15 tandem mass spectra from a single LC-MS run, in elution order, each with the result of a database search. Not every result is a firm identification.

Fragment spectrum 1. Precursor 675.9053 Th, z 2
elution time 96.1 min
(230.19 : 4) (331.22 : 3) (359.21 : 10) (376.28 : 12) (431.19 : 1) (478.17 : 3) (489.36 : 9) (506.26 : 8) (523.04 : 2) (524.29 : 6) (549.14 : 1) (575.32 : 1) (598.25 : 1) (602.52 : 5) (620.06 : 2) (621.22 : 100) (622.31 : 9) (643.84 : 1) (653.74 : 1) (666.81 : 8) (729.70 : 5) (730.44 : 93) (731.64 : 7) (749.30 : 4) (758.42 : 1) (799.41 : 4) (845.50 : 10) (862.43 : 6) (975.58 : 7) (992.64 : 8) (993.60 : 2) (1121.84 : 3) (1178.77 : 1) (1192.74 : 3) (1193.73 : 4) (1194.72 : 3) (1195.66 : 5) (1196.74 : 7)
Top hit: (+229.16)-EFN(+0.98)GAIIK(+229.16)
Certainty: very strong, 99%
Annotated peaks: 376.28 -> y1, 489.36 -> y2, 602.52 -> y3, 730.44 -> y5, 845.50 -> y6, 992.64 -> y7, 359.21 -> b1, 506.26 -> b2, 621.22 -> b3, 749.30 -> b5, 862.43 -> b6, 331.22 -> a1, 478.17 -> a2, 666.81 -> precursor-H2O++, 622.31 -> b3 isotope, 731.64 -> y5 isotope, 993.60 -> y7 isotope

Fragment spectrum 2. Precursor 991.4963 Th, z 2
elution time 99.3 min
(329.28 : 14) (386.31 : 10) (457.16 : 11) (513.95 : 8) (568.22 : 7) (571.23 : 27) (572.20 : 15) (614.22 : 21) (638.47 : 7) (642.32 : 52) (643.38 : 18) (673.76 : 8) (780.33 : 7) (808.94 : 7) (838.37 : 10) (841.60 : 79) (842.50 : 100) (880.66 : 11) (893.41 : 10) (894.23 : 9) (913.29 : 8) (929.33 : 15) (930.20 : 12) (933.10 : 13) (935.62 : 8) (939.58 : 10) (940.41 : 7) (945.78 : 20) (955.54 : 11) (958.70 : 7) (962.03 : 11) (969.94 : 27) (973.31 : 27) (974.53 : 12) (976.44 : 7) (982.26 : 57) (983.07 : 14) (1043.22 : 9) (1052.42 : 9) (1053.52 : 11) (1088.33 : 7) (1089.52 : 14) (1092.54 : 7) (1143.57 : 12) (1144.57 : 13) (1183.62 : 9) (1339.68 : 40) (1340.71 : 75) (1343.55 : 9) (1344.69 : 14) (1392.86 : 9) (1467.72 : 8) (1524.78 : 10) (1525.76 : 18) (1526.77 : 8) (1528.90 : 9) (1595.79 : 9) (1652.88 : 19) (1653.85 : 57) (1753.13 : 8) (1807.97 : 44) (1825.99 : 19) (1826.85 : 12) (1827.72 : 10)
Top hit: (+229.16)-VGAGGAPVTLMC(+57.02)ANYDR isolated at M+1
Certainty: very strong, 98%
Annotated peaks: 638.47 -> y5, 929.33 -> y7, 1143.57 -> y9, 1339.68 -> y11, 1467.72 -> y13, 1524.78 -> y14, 1595.79 -> y15, 1652.88 -> y16, 329.28 -> b1, 386.31 -> b2, 457.16 -> b3, 571.23 -> b5, 642.32 -> b6, 838.37 -> b8, 939.58 -> b9, 1052.42 -> b10, 1183.62 -> b11, 1343.55 -> b12, 1528.90 -> b14, 780.33 -> y6-H2O, 982.26 -> precursor-H2O++, 643.38 -> b6 isotope, 940.41 -> b9 isotope

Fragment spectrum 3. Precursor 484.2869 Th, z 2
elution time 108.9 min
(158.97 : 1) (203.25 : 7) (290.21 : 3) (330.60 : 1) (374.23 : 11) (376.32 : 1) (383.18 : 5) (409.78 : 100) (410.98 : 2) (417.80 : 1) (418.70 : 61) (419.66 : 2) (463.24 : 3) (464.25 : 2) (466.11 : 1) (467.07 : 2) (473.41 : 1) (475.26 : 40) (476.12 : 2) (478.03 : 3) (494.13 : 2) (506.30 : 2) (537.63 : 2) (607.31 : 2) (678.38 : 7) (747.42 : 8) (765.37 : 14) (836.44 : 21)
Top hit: (+229.16)-YLTASAL
Certainty: very strong, 99%
Annotated peaks: 203.25 -> y2, 290.21 -> y3, 506.30 -> b2, 607.31 -> b3, 678.38 -> b4, 765.37 -> b5, 836.44 -> b6, 747.42 -> b5-H2O, 475.26 -> precursor-H2O++

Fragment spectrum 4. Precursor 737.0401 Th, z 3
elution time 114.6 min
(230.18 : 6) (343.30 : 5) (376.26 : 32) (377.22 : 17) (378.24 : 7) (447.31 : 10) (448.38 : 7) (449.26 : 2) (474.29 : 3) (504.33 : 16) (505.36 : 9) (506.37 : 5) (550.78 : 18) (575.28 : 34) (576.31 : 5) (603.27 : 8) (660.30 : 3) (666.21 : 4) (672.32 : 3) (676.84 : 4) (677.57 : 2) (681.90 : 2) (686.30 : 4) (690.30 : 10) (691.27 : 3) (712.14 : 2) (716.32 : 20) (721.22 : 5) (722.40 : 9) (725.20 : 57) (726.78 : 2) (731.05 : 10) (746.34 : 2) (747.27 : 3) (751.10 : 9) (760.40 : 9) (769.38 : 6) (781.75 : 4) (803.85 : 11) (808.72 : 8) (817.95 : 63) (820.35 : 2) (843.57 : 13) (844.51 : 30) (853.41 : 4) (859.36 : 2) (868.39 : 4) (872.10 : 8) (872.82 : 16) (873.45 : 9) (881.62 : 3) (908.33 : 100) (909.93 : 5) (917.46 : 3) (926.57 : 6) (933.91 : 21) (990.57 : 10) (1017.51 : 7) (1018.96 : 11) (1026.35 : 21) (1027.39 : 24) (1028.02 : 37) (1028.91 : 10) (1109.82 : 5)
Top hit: (+229.16)-LMELYTETSAEDAGAK(+229.16) with a sodium ion in place of a proton (+21.982 Da) (unlocalised)
Certainty: strong, 90%
Annotated peaks: 376.26 -> y1, 447.31 -> y2, 504.33 -> y3, 575.28 -> y4, 690.30 -> y5, 550.78 -> y9++, 747.27 -> y12++, 803.85 -> y13++, 868.39 -> y14++, 933.91 -> y15++, 343.30 -> b1, 474.29 -> b2, 603.27 -> b3, 716.32 -> b4, 760.40 -> b11++, 817.95 -> b12++, 853.41 -> b13++, 917.46 -> b15++, 672.32 -> y5-H2O, 844.51 -> b13-H2O++, 872.82 -> b14-H2O++, 908.33 -> b15-H2O++, 731.05 -> precursor-H2O+++, 576.31 -> y4 isotope, 691.27 -> y5 isotope

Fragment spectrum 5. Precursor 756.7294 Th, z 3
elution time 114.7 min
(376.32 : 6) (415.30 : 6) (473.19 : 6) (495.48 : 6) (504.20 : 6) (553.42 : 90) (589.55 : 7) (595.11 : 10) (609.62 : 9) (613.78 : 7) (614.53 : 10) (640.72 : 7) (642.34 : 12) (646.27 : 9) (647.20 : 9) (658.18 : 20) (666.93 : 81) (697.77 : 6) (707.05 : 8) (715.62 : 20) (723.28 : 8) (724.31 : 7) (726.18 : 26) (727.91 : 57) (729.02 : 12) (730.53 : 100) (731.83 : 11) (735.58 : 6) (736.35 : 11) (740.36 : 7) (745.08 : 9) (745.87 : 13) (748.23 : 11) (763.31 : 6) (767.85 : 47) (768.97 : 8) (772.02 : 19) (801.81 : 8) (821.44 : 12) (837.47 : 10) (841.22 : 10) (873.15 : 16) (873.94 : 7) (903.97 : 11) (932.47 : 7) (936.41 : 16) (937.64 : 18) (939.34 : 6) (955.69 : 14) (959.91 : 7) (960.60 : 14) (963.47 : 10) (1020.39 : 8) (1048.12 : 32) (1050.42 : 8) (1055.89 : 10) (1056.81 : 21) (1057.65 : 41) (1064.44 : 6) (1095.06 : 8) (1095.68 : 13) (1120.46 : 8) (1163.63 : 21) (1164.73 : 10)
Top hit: no confident match

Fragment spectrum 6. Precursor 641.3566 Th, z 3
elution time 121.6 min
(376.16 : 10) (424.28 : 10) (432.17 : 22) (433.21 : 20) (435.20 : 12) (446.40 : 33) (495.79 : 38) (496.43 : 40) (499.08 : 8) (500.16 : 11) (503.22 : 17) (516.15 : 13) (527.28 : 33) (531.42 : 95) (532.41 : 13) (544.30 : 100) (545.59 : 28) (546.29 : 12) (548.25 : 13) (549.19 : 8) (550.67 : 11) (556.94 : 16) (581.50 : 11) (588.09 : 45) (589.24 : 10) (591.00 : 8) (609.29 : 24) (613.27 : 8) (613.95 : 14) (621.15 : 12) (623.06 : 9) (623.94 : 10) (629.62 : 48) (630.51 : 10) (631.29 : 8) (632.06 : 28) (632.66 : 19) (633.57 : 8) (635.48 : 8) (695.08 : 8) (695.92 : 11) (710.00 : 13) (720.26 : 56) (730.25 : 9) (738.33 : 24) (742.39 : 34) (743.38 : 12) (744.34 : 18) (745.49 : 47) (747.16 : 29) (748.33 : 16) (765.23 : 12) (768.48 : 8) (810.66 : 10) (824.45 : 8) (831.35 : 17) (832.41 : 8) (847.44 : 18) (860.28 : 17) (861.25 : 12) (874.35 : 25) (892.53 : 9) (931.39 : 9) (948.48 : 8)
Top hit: (+229.16)-SPIPPVAVALDEAEQR isolated at M+1
Certainty: very strong, 99%
Annotated peaks: 432.17 -> y3, 503.22 -> y4, 632.06 -> y5, 747.16 -> y6, 860.28 -> y7, 931.39 -> y8, 527.28 -> b3, 495.79 -> b8++, 531.42 -> b9++, 588.09 -> b10++, 710.00 -> b12++, 745.49 -> b13++, 730.25 -> y6-NH3, 748.33 -> y6 isotope, 861.25 -> y7 isotope

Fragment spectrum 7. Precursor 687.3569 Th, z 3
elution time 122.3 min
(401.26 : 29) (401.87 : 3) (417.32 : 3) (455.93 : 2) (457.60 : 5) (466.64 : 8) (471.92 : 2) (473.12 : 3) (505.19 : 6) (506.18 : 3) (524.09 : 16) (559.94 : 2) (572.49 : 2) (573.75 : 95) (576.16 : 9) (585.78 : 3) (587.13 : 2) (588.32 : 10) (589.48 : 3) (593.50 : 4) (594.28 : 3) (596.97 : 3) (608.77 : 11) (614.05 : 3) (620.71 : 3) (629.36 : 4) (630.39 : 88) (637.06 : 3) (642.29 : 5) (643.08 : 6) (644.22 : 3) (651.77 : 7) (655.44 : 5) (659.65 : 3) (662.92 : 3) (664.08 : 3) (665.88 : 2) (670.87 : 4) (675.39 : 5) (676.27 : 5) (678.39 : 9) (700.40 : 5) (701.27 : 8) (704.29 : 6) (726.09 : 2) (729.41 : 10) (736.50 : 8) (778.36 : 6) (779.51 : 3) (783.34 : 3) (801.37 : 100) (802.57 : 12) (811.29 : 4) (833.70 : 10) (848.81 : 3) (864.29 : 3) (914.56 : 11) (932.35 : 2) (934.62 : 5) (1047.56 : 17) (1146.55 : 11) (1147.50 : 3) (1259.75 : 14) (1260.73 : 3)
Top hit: (+229.16)-EMTLEVDVLPQAN(+0.98)GSAR
Certainty: strong, 90%
Annotated peaks: 505.19 -> y5, 576.16 -> y6, 801.37 -> y8, 401.26 -> y8++, 932.35 -> b6, 466.64 -> b6++, 1047.56 -> b7, 1146.55 -> b8, 573.75 -> b8++, 1259.75 -> b9, 630.39 -> b9++, 914.56 -> y9 or b6-H2O, 802.57 -> y8 isotope, 1147.50 -> b8 isotope, 1260.73 -> b9 isotope

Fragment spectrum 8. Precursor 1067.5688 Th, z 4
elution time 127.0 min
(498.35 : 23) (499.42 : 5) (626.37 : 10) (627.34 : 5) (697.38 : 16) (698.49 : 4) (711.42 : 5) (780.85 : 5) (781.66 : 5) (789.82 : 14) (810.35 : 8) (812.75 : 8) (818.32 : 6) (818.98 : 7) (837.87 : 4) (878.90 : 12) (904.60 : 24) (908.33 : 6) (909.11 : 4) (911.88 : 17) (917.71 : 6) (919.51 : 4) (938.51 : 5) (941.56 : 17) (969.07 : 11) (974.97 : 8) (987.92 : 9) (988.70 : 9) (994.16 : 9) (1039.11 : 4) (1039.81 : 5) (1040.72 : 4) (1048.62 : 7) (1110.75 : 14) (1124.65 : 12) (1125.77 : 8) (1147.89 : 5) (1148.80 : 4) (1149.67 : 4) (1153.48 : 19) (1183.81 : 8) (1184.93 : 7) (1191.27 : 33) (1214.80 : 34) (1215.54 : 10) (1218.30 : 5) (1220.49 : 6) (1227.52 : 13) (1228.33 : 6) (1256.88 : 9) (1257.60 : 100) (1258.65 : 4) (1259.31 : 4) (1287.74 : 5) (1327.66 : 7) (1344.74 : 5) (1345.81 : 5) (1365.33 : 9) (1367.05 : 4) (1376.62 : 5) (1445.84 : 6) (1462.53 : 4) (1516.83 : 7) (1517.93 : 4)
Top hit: (+229.16)-QGK(+229.16)PFLGC(+57.02)VDLYGTHYASPTVATGYGEQLAQPILR isolated at M+1
Certainty: strong, 95%
Annotated peaks: 498.35 -> y4, 626.37 -> y5, 697.38 -> y6, 938.51 -> y8, 1124.65 -> y10, 1287.74 -> y11, 1344.74 -> y12, 1516.83 -> y14, 1215.54 -> y23++, 1183.81 -> b17++, 789.82 -> b17+++, 1227.52 -> b18++, 974.97 -> b23+++, 994.16 -> b24+++, 1327.66 -> y12-NH3, 941.56 -> b22+++ or y26+++, 499.42 -> y4 isotope, 627.34 -> y5 isotope, 698.49 -> y6 isotope, 1125.77 -> y10 isotope, 1345.81 -> y12 isotope, 1517.93 -> y14 isotope

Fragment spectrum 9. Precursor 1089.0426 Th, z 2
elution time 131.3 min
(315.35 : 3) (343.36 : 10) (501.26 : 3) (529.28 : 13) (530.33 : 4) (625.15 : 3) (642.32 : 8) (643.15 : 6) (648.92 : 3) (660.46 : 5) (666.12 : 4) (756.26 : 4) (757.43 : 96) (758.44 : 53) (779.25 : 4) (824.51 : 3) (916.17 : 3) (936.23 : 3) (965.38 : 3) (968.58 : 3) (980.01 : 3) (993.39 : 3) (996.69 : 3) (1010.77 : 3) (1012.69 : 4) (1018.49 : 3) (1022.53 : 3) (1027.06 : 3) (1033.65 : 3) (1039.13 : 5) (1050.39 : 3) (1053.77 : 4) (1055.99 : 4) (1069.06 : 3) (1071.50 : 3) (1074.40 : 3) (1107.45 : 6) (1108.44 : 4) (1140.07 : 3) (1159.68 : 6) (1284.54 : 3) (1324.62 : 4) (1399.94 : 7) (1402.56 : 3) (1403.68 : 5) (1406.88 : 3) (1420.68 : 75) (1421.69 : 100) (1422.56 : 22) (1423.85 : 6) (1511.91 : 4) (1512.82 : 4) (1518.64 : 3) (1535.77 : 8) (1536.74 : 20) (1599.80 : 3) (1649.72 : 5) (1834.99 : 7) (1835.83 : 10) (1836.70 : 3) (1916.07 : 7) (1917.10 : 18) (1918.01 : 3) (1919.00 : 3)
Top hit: (+229.16)-IWLDPSEAQEISMAN(+0.98)SR
Certainty: weak, 50%
Lower-ranked matches: (+229.16)-IWLDPSEAQ(+0.98)EISMANSR [very weak, 30%]
The peaks do not settle the modification site.
Annotated peaks for the first candidate: 779.25 -> y7, 1107.45 -> y10, 1420.68 -> y13, 1535.77 -> y14, 1834.99 -> y16, 343.36 -> b1, 529.28 -> b2, 642.32 -> b3, 757.43 -> b4, 1511.91 -> b11, 1916.07 -> b15, 1018.49 -> y9-H2O, 1402.56 -> y13-H2O, 1403.68 -> y13-NH3, 1518.64 -> y14-NH3, 315.35 -> a1, 501.26 -> a2, 530.33 -> b2 isotope, 758.44 -> b4 isotope, 1108.44 -> y10 isotope, 1512.82 -> b11 isotope

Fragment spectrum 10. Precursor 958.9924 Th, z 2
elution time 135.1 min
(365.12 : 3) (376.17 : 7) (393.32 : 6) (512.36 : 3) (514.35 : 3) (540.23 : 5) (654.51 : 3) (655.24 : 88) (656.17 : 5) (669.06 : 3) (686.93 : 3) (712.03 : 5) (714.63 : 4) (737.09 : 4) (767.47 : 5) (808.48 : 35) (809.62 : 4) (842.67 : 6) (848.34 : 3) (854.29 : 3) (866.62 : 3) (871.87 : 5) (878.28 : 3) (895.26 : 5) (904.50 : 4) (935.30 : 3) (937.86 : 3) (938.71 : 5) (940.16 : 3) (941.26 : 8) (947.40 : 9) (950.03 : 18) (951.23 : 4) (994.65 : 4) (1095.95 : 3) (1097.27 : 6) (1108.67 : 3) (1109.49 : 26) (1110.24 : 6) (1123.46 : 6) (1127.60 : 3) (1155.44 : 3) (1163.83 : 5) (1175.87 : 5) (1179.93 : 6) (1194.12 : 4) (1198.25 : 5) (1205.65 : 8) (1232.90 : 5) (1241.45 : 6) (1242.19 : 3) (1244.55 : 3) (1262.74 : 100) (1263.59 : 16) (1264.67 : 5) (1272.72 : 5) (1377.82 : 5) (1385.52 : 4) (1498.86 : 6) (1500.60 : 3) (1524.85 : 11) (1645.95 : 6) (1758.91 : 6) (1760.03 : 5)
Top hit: (+229.16)-YFN(+0.98)GPGQDYLLFPR
Certainty: very strong, 99%
Annotated peaks: 808.48 -> y6, 1108.67 -> y9, 1205.65 -> y10, 1262.74 -> y11, 1377.82 -> y12, 1524.85 -> y13, 393.32 -> b1, 540.23 -> b2, 655.24 -> b3, 866.62 -> b6, 994.65 -> b7, 1109.49 -> b8, 1272.72 -> b9, 1498.86 -> b11, 1645.95 -> b12, 514.35 -> y4-H2O, 848.34 -> b6-H2O, 512.36 -> a2, 950.03 -> precursor-H2O++, 656.17 -> b3 isotope, 1263.59 -> y11 isotope

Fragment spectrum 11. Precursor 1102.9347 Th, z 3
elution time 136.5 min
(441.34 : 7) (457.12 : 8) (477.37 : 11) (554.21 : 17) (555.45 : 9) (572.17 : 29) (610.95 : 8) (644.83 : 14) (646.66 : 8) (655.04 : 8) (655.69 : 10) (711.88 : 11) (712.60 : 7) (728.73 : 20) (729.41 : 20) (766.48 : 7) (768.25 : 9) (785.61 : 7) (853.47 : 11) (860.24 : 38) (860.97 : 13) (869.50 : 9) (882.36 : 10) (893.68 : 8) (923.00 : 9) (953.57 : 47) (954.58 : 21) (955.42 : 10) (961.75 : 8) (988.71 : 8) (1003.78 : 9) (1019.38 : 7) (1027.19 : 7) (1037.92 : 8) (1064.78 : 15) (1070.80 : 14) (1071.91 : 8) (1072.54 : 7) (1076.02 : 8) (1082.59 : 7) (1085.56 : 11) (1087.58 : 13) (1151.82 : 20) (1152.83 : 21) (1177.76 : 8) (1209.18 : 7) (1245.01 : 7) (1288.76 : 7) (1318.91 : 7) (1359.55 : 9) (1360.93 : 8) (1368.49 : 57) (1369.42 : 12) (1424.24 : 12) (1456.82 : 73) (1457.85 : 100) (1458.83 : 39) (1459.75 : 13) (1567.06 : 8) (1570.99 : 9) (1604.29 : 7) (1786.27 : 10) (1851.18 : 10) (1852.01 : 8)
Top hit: (+229.16)-INDPVNAPGMALVN(+0.98)TIPAHGIQTVTYTLR
Certainty: strong, 85%
Annotated peaks: 853.47 -> y7, 1151.82 -> y10, 1288.76 -> y11, 644.83 -> y11++, 1456.82 -> y13, 893.68 -> y16++, 1177.76 -> y22++, 1368.49 -> y26++, 953.57 -> b7, 477.37 -> b7++, 711.88 -> b12++, 869.50 -> b15++, 1567.06 -> b28++, 860.24 -> b15-H2O++, 1318.91 -> b24-H2O++, 954.58 -> b7 isotope

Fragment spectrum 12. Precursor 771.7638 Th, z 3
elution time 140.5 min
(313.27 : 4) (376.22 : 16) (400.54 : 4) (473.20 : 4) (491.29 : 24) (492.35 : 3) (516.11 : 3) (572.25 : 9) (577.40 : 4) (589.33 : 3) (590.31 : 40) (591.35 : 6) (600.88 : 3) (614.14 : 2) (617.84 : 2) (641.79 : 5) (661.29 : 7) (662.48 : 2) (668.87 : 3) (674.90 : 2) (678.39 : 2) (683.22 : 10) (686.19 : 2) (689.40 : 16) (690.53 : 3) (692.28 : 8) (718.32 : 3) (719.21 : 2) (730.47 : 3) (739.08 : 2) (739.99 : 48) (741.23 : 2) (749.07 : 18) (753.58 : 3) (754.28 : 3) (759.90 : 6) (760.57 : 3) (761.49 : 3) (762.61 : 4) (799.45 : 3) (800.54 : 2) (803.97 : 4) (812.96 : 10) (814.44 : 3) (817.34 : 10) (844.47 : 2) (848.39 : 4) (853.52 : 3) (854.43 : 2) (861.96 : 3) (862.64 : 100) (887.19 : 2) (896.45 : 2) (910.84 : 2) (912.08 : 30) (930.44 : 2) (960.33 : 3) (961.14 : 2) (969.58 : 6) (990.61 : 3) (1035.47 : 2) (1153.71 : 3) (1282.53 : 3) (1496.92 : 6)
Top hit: (+229.16)-LATVFDNYETLQVVDK(+229.16)
Certainty: very strong, 99%
Annotated peaks: 376.22 -> y1, 491.29 -> y2, 590.31 -> y3, 689.40 -> y4, 817.34 -> y5, 930.44 -> y6, 990.61 -> b7, 1153.71 -> b8, 577.40 -> b8++, 1282.53 -> b9, 641.79 -> b9++, 692.28 -> b10++, 749.07 -> b11++, 812.96 -> b12++, 862.64 -> b13++, 912.08 -> b14++, 969.58 -> b15++, 473.20 -> y2-H2O, 799.45 -> y5-H2O, 683.22 -> b10-H2O++, 739.99 -> b11-H2O++, 803.97 -> b12-H2O++, 853.52 -> b13-H2O++, 492.35 -> y2 isotope, 591.35 -> y3 isotope, 690.53 -> y4 isotope, 800.54 -> y5-H2O isotope

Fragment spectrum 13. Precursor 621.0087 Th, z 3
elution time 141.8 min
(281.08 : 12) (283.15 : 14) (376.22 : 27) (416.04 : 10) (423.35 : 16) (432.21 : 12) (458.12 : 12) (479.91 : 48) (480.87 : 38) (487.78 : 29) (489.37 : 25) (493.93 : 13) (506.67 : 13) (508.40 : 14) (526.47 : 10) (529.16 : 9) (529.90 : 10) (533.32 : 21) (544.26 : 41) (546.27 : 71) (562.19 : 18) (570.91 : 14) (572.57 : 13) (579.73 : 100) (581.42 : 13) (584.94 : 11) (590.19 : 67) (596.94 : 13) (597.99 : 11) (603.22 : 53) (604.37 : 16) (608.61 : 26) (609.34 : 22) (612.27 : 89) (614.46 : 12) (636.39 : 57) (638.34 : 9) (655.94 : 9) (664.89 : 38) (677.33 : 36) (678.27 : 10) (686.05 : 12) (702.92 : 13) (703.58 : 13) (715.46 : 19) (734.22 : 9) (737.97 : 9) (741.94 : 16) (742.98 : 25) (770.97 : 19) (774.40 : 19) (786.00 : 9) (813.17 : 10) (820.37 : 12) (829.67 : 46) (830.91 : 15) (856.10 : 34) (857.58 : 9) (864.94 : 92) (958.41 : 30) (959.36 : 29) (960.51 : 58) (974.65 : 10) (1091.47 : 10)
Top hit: (+229.16)-SVSTLAGELAIGTEVAN
Certainty: strong, 90%
Annotated peaks: 432.21 -> y4, 533.32 -> y5, 590.19 -> y6, 774.40 -> y8, 974.65 -> b8, 487.78 -> b8++, 544.26 -> b9++, 579.73 -> b10++, 636.39 -> b11++, 664.89 -> b12++, 715.46 -> b13++, 829.67 -> b15++, 864.94 -> b16++, 856.10 -> b16-H2O++

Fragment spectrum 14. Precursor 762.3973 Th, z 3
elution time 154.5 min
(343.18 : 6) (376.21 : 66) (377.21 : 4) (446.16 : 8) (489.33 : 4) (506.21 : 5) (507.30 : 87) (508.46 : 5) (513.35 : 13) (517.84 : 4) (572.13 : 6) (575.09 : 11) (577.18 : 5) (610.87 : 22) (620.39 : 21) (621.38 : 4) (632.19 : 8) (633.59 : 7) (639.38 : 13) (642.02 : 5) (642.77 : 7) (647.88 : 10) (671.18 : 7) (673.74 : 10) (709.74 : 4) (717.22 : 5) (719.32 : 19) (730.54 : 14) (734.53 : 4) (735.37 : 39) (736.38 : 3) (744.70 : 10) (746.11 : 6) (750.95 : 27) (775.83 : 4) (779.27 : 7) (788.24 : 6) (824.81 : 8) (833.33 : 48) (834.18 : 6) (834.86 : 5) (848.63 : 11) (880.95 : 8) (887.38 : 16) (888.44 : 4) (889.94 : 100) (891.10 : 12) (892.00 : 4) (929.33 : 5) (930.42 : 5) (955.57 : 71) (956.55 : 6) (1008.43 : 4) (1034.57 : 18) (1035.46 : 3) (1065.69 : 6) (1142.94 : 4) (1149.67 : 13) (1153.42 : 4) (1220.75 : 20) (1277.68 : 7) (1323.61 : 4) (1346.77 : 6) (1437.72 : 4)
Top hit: (+229.16)-LGIN(+0.98)C(+57.02)VFDAGC(+57.02)LDLMK(+229.16)
Certainty: very strong, 98%
Annotated peaks: 376.21 -> y1, 507.30 -> y2, 620.39 -> y3, 735.37 -> y4, 848.63 -> y5, 1008.43 -> y6, 1065.69 -> y7, 343.18 -> b1, 513.35 -> b3, 788.24 -> b5, 887.38 -> b6, 1034.57 -> b7, 1149.67 -> b8, 575.09 -> b8++, 1220.75 -> b9, 610.87 -> b9++, 1277.68 -> b10, 639.38 -> b10++, 1437.72 -> b11, 719.32 -> b11++, 775.83 -> b12++, 833.33 -> b13++, 889.94 -> b14++, 955.57 -> b15++, 489.33 -> y2-H2O, 880.95 -> b14-H2O++, 824.81 -> b13-H2O++ or b13-NH3++, 377.21 -> y1 isotope, 508.46 -> y2 isotope, 621.38 -> y3 isotope, 736.38 -> y4 isotope, 888.44 -> b6 isotope, 1035.46 -> b7 isotope

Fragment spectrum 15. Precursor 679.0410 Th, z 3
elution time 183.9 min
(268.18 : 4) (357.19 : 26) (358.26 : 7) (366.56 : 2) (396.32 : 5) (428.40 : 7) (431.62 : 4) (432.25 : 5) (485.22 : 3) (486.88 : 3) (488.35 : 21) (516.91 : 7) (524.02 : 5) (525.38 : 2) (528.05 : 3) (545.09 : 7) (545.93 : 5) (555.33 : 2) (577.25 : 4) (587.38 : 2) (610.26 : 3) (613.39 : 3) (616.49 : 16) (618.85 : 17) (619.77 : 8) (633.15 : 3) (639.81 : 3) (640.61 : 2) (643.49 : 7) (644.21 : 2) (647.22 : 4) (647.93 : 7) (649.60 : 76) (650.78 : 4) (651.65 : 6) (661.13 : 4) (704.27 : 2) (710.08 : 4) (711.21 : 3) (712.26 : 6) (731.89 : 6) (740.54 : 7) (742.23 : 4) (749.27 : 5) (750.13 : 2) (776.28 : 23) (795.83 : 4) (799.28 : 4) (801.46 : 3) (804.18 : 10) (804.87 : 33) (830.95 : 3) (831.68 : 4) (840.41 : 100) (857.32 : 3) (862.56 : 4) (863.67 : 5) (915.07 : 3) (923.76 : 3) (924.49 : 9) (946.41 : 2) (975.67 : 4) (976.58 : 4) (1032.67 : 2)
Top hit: (+229.16)-SFVSVILGGFGEGAGAPAVA
Certainty: strong, 90%
Annotated peaks: 357.19 -> y4, 485.22 -> y6, 613.39 -> y8, 742.23 -> y9, 799.28 -> y10, 946.41 -> y11, 749.27 -> b5, 862.56 -> b6, 975.67 -> b7, 488.35 -> b7++, 1032.67 -> b8, 618.85 -> b10++, 776.28 -> b14++, 804.87 -> b15++, 840.41 -> b16++, 924.49 -> b18++, 358.26 -> y4 isotope, 750.13 -> b5 isotope

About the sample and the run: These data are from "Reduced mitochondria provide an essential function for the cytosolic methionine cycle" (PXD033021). Material from Paratrimastix pyriformis was analysed. Conditions of this sample: material: cells; tmt channels: differential centrifugation subcellular fractions (LOPIT). Proteolysis was carried out with trypsin. The peptide ions were fragmented by CID; the mass spectrometer was Orbitrap Fusion. The fragment scans are low resolution (about ±0.5 m/z).